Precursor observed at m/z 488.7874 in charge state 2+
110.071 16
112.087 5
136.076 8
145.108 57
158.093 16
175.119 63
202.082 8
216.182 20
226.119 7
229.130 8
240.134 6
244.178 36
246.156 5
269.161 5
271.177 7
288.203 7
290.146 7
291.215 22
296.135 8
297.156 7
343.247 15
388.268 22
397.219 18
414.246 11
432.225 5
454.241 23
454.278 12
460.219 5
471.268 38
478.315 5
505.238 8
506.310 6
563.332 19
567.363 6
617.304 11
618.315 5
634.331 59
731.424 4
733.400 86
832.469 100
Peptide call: (+144.10)-VVYGPAAR
Probability correct: 99%
Modified residues: an iTRAQ 4-plex tag on the N-terminus
Chemical formula: C42[13C]3H73N12[15N]O11
Precursor error: -2.2 ppm
Share of listed intensity explained: 69%
Bonds covered: 6 of 7
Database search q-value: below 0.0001
Protein: Ectonucleotide pyrophosphatase/phosphodiesterase family member 1 (Enpp1, P06802)
Position in protein: 431-438
Species: Mus musculus
Measured neutral mass: 975.560 Da
Order taken from the database: P5-A6
Explained peaks:
110.071 16 ?
112.087 5 imm. R-NH3
136.076 8 imm. Y
145.108 57 whole tag
158.093 16 y(1)-NH3
175.119 63 y(1)
202.082 8 ?
216.182 20 a(1)
226.119 7 GPA internal
229.130 8 y(2)-NH3
240.134 6 PAA internal
244.178 36 b(1)
246.156 5 y(2)
269.161 5 ?
271.177 7 ?
288.203 7 ?
290.146 7 ?
291.215 22 ?
296.135 8 ?
297.156 7 GPAA internal
343.247 15 b(2)
388.268 22 ?
397.219 18 y(4)-NH3
414.246 11 y(4)
432.225 5 ?
454.241 23 y(5)-NH3
454.278 12 ?
460.219 5 ?
471.268 38 y(5)
478.315 5 a(3)
505.238 8 ?
506.310 6 b(3)
563.332 19 b(4)
567.363 6 ?
617.304 11 y(6)-NH3
618.315 5 ?
634.331 59 y(6)
731.424 4 b(6)
733.400 86 y(7)
832.469 100 ?

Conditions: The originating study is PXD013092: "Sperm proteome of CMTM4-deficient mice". Organism of origin: Mus musculus. Proteolytic enzyme: trypsin. Run on Q Exactive.